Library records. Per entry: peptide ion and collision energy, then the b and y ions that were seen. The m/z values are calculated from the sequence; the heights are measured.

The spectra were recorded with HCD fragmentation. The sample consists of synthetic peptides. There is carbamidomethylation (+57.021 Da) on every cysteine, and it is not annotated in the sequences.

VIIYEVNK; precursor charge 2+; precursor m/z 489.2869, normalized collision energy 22
147.113 1 y1
213.160 47 b2
261.156 2 y2
326.244 5 b3
360.224 2 y3
383.211 11 y6^2
439.753 2 y7^2
489.307 20 b4
618.350 1 b5
652.330 28 y5
765.414 100 y6
878.498 7 y7

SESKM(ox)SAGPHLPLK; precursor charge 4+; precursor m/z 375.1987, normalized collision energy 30
147.113 100 y1
217.082 36 b2
260.197 26 y2
352.726 6 y6^2
357.250 62 y3
381.237 22 y7^2
416.756 5 y8^2
427.904 20 y12^3
470.334 26 y4
514.727 11 b10^2
533.789 5 y10^2
607.393 5 y5
704.445 10 y6
761.467 12 y7

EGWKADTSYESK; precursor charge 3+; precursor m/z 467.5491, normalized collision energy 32
147.113 38 y1
187.071 8 b2
234.145 100 y2
263.629 7 y4^2
307.145 2 y5^2
363.187 38 y3
501.246 4 b4
514.748 9 y9^2
526.251 65 y4
613.283 53 y5
687.310 3 b6
714.330 16 y6
829.357 8 y7
900.395 12 y8
1028.490 3 y9

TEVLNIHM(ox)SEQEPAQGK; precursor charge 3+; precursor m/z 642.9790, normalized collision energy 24
147.113 7 y1
204.134 6 y2
231.098 100 b2
330.166 29 b3
443.250 5 b4
487.233 3 y9^2
500.283 26 y5
585.777 7 b10^2
629.280 19 y11^2
685.822 11 y12^2
714.327 4 b12^2
742.844 31 y13^2
757.384 6 y7
799.386 69 y14^2
848.920 97 y15^2
913.441 8 y16^2
973.458 4 y9

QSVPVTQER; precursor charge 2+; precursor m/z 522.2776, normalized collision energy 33
175.119 5 y1
216.098 9 b2
304.162 1 y2
315.166 7 b3
365.198 22 y6^2
414.732 1 y7^2
432.220 2 y3
533.268 19 y4
632.336 9 y5
729.389 100 y6
828.457 11 y7
869.436 1 b8
915.489 4 y8

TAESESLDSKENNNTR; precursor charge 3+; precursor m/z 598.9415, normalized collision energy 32
173.092 57 b2
175.119 4 y1
276.167 3 y2
302.135 8 b3
389.167 2 b4
390.210 4 y3
438.220 4 y7^2
481.736 22 y8^2
504.252 5 y4
539.250 21 y9^2
595.792 14 y10^2
618.295 18 y5
639.308 48 y11^2
703.829 21 y12^2
747.338 100 y6
747.345 100 y13^2
811.866 73 y14^2
847.385 18 y15^2
875.433 11 y7
962.465 24 y8
1077.492 25 y9
1190.576 5 y10
1277.608 5 y11
1406.651 1 y12